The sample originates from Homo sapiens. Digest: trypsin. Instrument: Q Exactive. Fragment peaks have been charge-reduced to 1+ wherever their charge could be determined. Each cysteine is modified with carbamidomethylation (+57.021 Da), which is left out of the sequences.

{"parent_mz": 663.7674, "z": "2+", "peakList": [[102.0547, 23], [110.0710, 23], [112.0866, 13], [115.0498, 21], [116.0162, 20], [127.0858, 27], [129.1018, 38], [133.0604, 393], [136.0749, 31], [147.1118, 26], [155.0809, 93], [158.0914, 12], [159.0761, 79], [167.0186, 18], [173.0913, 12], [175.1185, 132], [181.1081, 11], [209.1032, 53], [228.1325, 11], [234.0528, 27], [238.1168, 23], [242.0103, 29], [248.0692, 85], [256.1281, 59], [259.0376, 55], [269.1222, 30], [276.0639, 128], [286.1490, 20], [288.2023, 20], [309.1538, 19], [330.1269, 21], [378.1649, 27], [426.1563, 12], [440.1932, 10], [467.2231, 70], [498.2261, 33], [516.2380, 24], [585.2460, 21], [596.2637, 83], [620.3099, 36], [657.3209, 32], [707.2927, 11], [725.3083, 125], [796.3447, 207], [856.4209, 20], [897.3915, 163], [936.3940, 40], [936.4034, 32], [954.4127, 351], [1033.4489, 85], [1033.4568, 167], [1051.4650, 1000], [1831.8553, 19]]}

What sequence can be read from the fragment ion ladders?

At charge 2+, a precursor m/z of 663.7674 gives a neutral mass of 1325.520 Da.

Reading the y ions from the C-terminus, with water plus a proton (19.018) as the start:
y1 175.1185: +156.1007 = R
y3 467.2231: +292.1046 = perhaps E + Y (order unknown)
y4 596.2637: +129.0406 = E
y5 725.3083: +129.0446 = E
y6 796.3447: +71.0364 = A
y7 897.3915: +101.0468 = T
y8 954.4127: +57.0212 = G
y9 1051.4650: +97.0523 = P
The whole peptide (MH+) lies 275.06 above the last y ion, matching perhaps C(+57.02) + D (order unknown)

These steps get as far as (275.06 Da)PGTAEE(292.1046 Da)R, leaving the gaps open.

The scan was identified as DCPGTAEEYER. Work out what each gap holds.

Gap 275.06 -> DC[Carbamidomethyl] (275.058)
Gap 292.1046 -> YE (292.106)
Its calculated mass is 1325.519 Da, and the precursor gives 1325.520.

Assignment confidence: almost certain, 99%
Matched peaks: [(1051.4650, "y9"), (954.4127, "y8"), (796.3447, "y6"), (1033.4568, "y9-H2O"), (897.3915, "y7"), (175.1185, "y1"), (276.0639, "b2"), (725.3083, "y5"), (155.0809, "internal-PG"), (248.0692, "a2"), (596.2637, "y4"), (159.0761, "internal-GT"), (467.2231, "y3"), (256.1281, "internal-PGT"), (936.4034, "y8-H2O"), (136.0749, "immonium Y"), (127.0858, "internal-PG-CO"), (238.1168, "internal-PGT-H2O"), (102.0547, "immonium E"), (330.1269, "internal-AEE"), (585.2460, "internal-PGTAEE"), (286.1490, "y2-H2O"), (112.0866, "immonium R-NH3"), (158.0914, "y1-NH3"), (173.0913, "internal-TA"), (707.2927, "y5-H2O"), (440.1932, "y7-H2O++")]